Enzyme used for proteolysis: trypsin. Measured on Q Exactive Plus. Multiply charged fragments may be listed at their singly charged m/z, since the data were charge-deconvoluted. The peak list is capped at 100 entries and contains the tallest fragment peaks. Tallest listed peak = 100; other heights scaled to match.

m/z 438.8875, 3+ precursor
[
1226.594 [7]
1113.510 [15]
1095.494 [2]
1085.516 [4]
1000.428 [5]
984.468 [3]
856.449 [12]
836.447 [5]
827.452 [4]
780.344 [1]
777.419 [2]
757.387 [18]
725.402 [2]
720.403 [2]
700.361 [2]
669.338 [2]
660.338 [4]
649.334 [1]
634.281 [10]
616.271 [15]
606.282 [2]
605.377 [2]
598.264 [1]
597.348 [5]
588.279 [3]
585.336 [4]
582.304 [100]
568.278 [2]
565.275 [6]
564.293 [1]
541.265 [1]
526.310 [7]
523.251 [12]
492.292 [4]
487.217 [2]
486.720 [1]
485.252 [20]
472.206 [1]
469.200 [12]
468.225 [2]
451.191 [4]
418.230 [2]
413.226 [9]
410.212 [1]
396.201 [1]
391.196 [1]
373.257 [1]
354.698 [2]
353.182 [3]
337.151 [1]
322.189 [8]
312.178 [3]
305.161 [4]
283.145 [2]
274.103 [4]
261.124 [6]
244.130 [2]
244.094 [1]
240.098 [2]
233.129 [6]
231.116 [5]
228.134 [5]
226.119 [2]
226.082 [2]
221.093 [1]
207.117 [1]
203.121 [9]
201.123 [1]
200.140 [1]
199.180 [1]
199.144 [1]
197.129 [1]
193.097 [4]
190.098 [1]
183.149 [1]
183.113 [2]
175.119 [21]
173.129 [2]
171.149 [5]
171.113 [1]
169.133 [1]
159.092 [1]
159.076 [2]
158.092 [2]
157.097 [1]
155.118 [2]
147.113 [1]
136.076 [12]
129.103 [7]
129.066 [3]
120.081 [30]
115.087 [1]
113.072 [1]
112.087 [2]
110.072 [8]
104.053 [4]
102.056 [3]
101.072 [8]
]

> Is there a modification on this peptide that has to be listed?
The answer is no.

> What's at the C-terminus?
Arginine, written R.

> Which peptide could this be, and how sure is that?
ENKDFVPYFR
Estimated probability: 99%
Other contenders: none found

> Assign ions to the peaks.
y1 = 175.12, y2 = 322.19, y3 = 485.25, y4 = 582.30, b2 = 244.09, b4 = 487.22, b5 = 634.28, y1-NH3 = 158.09, y2-NH3 = 305.16, y3-NH3 = 468.23, y4-H2O = 564.29, y4-NH3 = 565.28, y4-NH3^2 = 283.15, b2-H2O = 226.08, b4-H2O = 469.20, b5-H2O = 616.27, a1 = 102.06, internal-VP-CO = 169.13, internal-VP = 197.13, internal-PY-CO = 233.13, internal-KD = 244.13, internal-PY = 261.12, internal-KDF = 391.20, imm(R-NH3) = 112.09, imm(F) = 120.08, imm(Y) = 136.08

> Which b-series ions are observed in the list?
b2, b4 and b5.

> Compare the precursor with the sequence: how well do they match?
The m/z calculates to 438.8874, so the error is +0.2 ppm.

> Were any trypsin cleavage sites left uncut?
1 skipped, after K3.